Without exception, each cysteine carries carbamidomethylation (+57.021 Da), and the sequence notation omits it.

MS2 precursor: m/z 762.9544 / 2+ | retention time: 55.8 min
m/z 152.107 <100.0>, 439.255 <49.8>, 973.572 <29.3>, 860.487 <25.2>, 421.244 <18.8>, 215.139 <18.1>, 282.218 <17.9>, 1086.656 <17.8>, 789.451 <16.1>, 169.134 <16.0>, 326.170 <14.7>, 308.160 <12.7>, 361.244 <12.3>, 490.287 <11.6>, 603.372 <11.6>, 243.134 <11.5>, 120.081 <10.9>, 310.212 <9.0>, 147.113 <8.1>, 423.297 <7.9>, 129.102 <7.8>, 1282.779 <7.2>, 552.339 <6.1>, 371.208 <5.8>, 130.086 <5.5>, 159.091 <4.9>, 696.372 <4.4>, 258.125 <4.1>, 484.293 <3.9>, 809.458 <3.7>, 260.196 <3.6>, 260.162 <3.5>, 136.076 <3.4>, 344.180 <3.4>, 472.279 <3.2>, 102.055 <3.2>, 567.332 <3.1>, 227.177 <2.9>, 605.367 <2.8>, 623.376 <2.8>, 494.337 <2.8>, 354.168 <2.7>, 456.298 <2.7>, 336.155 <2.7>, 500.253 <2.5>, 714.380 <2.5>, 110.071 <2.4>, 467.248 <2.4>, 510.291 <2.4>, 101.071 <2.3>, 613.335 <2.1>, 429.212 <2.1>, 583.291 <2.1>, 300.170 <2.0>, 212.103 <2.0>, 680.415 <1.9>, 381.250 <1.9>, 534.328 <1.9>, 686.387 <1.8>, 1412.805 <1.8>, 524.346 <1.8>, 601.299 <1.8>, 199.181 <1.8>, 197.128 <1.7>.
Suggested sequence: IEK[+68.0262]LLAWLETLK
Match confidence: high, 99%
Monoisotopic mass: 1523.8963 Da | Mass error: -1.4 ppm | Share of listed intensity explained: 66% | Backbone bonds with an ion: 10 of 11 | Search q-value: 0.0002 | Source protein: Bifunctional aldehyde-alcohol dehydrogenase AdhE (adhE, P0A9Q8) | Protein's organism: Escherichia coli | Observed mass: 1523.894 Da
Annotated peaks:
m/z 147.113: y_1
m/z 260.196: y_2
m/z 361.244: y_3
m/z 490.287: y_4
m/z 603.372: y_5
m/z 789.451: y_6
m/z 860.487: y_7
m/z 973.572: y_8
m/z 1086.656: y_9
m/z 1282.779: y_10
m/z 243.134: b_2
m/z 439.255: b_3
m/z 552.339: b_4
m/z 129.102: y_1-18
m/z 130.086: y_1-17
m/z 472.279: y_4-18
m/z 421.244: b_3-18
m/z 534.328: b_4-18
m/z 215.139: a_2
m/z 524.346: a_4
m/z 199.181: internal LL-28
m/z 227.177: internal LL
m/z 258.125: internal AW
m/z 282.218: internal K[+68.0262]L-28
m/z 300.170: internal WL
m/z 308.160: internal EK[+68.0262]-18
m/z 310.212: internal K[+68.0262]L
m/z 326.170: internal EK[+68.0262]
m/z 344.180: internal LET
m/z 371.208: internal LAW
m/z 423.297: internal K[+68.0262]LL
m/z 429.212: internal WLE
m/z 484.293: internal LLAW
m/z 494.337: internal K[+68.0262]LLA
m/z 500.253: internal AWLE
m/z 102.055: imm E
m/z 159.091: imm W

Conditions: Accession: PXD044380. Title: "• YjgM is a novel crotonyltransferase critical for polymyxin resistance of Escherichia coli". Source organism: Escherichia coli. Conditions of this sample: material: whole-cell protein; genotype: wild type; extract: crotonyl-lysine peptide enrichment. For digestion, trypsin was used. The fragmentation method was HCD, and the measurements were made on Q Exactive.